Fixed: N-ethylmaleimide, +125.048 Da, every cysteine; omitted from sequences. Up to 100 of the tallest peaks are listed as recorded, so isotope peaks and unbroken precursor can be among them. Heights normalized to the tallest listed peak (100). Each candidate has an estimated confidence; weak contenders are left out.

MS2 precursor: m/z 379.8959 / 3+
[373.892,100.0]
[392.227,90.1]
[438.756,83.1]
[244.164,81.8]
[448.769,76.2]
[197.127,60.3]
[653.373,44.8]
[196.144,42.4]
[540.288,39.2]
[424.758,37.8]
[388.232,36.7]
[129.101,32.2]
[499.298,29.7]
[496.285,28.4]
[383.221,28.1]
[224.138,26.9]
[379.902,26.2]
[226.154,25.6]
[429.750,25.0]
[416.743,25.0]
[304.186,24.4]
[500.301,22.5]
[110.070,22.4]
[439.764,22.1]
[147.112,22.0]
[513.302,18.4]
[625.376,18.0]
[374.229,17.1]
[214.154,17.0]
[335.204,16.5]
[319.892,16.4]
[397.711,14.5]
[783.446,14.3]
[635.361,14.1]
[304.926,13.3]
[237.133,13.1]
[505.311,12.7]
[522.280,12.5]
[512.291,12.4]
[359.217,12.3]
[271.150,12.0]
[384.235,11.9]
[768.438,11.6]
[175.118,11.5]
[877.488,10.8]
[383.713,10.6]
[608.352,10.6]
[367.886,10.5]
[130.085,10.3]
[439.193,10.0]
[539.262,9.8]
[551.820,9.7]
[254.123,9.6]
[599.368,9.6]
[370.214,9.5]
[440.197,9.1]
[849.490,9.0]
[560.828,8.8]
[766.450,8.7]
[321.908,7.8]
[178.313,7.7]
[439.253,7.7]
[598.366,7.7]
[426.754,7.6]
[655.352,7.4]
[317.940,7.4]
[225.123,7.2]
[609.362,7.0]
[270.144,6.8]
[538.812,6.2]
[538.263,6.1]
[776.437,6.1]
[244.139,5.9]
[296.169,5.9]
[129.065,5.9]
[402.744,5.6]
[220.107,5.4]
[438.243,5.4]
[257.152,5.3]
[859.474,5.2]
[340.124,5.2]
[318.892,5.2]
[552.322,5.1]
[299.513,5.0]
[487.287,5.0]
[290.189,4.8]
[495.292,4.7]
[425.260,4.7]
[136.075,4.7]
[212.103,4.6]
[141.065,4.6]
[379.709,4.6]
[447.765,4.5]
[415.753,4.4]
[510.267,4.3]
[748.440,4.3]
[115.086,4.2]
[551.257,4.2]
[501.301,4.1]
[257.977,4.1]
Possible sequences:
1) QLINRPATPK 99%
Modified residues: none
Formula: C50H88N16O14
Theoretical neutral mass: 1136.6666 Da
Precursor error: -0.6 ppm
Matched intensity: 52%
Precursor neutral mass: 1136.666 Da
Explained peaks: 129.10: y1-H2O, 130.09: y1-NH3, 147.11: y1, 214.15: a2, 224.14: b2-H2O, 225.12: b2-NH3, 226.15: y2-H2O, 244.16: y2, 257.15: y5++, 270.14: int. PAT, 271.15: int. NR, 299.51: y8+++, 304.19: b5-H2O++, 335.20: y6++, 373.89: p-H2O+++, 374.23: p-H2O+++ isotope, 383.22: y7-H2O++, 383.71: y7-NH3++, 384.24: int. INR, 388.23: b7-H2O++, 392.23: y7++, 438.76: b8-H2O++, 439.25: b8-H2O++ isotope, 447.77: b8++, 448.77: y8++, 487.29: b9-H2O++, 495.29: y5-H2O, 496.29: b9++, 505.31: y9++, 513.30: y5, 608.35: b5-NH3, 625.38: b5, 776.44: b7-NH3, 783.45: y7, 877.49: b8-NH3

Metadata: Organisms in this study: Yarrowia lipolytica and Rhodotorula toruloides. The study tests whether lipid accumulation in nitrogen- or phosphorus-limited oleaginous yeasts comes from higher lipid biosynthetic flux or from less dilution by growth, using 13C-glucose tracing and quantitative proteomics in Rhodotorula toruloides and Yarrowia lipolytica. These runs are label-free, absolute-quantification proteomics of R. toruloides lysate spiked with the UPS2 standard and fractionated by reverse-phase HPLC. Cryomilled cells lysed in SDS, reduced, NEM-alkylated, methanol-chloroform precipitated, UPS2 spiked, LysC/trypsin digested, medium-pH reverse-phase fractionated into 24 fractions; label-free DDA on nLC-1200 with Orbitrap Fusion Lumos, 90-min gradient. Conditions of this sample: strain: IFO0880; material: cells; method: label-free data-dependent acquisition, Orbitrap Fusion Lumos. The sample was digested using trypsin. Frag. method: HCD.